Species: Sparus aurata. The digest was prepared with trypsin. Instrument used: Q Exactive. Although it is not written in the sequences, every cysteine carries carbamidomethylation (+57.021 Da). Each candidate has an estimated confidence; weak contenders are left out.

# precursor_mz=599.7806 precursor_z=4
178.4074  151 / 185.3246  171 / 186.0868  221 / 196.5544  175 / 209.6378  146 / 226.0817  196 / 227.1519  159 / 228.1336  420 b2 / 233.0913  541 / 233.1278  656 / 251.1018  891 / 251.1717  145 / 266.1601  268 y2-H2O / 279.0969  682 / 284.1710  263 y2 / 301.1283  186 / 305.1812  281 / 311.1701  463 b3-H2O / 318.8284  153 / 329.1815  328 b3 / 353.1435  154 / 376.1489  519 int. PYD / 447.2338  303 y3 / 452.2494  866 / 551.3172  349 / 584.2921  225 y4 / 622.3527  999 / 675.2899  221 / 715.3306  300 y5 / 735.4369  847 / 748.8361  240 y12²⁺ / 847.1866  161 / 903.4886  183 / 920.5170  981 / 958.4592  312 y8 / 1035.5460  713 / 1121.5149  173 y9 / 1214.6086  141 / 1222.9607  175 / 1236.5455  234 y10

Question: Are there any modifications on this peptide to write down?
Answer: Nope.

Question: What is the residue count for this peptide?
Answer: Its length is 20 residues.

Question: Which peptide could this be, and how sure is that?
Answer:
1) INTLNQDTPYDYGSVMHYHK - 99%
Likely co-fragmented peptide: YDGQIAVFGTK [z=2] - 279.10 -> b2, 305.18 -> y3, 452.25 -> y4, 551.32 -> y5, 622.35 -> y6, 735.44 -> y7, 920.52 -> y9, 1035.55 -> y10